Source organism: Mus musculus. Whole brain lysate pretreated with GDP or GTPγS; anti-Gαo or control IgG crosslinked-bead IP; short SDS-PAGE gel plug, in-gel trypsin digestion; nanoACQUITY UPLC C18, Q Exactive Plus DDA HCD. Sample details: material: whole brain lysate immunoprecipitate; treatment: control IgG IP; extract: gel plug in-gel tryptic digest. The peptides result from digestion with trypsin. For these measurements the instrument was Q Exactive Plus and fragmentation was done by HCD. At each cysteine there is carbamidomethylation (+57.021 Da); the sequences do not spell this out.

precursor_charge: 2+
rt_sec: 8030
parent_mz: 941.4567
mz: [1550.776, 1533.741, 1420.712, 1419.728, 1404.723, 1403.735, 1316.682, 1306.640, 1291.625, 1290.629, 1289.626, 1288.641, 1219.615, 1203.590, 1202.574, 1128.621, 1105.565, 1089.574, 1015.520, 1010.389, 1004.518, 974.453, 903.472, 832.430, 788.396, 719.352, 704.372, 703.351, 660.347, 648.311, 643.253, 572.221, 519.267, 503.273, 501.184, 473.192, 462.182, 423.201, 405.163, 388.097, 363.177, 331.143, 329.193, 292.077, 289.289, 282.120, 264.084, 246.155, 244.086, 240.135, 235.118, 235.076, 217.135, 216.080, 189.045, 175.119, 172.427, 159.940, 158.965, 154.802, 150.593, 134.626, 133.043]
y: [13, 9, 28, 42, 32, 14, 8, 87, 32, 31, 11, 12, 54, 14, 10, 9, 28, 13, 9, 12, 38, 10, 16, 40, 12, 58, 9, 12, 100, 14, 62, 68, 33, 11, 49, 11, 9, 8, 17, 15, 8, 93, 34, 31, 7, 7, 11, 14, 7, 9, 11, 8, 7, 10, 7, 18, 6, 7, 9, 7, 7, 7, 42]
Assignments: [(175.12, "y1"), (329.19, "y3"), (660.35, "y6"), (788.40, "y7"), (1015.52, "y9"), (1128.62, "y10"), (1316.68, "y12"), (1403.74, "y13"), (1550.78, "y14"), (235.08, "b2"), (1533.74, "y14-17")]
Matches:
* M[Oxidation]SPFSSTLNLQPSFPGR 90%
Elemental formula: C83H128N22O26S | Calculated monoisotopic mass: 1880.9091 Da | Error: -5.4 ppm | Intensity explained: 16% | Bonds covered: 10 of 16 | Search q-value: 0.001 | From protein: E3 ubiquitin-protein ligase TRIM9 (Trim9, Q8C7M3) | Species: Mus musculus | Precursor neutral mass: 1880.899 Da